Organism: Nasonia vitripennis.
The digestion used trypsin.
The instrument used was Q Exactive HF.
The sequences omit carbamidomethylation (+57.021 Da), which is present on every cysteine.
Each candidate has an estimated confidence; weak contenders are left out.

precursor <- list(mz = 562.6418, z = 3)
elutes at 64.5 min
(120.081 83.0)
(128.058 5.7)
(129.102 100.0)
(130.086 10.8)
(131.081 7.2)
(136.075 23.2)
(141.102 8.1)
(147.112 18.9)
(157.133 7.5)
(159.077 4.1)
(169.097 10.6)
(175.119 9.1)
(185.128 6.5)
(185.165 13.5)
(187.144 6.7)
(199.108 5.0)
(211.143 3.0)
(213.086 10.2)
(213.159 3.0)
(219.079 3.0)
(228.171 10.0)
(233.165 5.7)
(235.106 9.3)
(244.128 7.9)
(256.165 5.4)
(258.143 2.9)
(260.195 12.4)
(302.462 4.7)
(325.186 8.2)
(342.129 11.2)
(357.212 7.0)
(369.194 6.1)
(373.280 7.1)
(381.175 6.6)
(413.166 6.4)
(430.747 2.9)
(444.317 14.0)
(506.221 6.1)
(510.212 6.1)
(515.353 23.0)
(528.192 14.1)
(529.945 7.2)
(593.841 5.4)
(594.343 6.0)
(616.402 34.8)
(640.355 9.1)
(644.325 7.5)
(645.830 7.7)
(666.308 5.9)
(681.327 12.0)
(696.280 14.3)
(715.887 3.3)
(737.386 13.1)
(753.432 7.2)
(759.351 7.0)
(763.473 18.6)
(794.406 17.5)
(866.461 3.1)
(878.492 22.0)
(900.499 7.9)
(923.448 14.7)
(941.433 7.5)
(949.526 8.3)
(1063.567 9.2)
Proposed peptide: VKPAPDEADFTAALLK
Certainty: 99%
Modifications: none
Elemental formula: C77H124N18O24
Calculated mass: 1684.9036 Da
Intensity explained: 68%
Precursor neutral mass: 1684.904 Da
Annotated peaks:
120.081 immonium F
129.102 y1-H2O
130.086 y1-NH3
141.102 internal-PA-CO
147.112 y1
157.133 internal-AL-CO
169.097 internal-PA
185.128 internal-AL
187.144 y3²⁺
211.143 b2-NH3
213.086 internal-PD
228.171 b2
244.128 internal-TAA
256.165 internal-AAL
260.195 y2
342.129 internal-PDE
357.212 internal-TAAL
369.194 b7²⁺
373.280 y3
381.175 internal-PAPD
413.166 internal-APDE
430.747 y8-H2O²⁺
444.317 y4
515.353 y5
528.192 internal-PDEAD
616.402 y6
645.830 y12²⁺
737.386 b7
763.473 y7
878.492 y8
923.448 b9
949.526 y9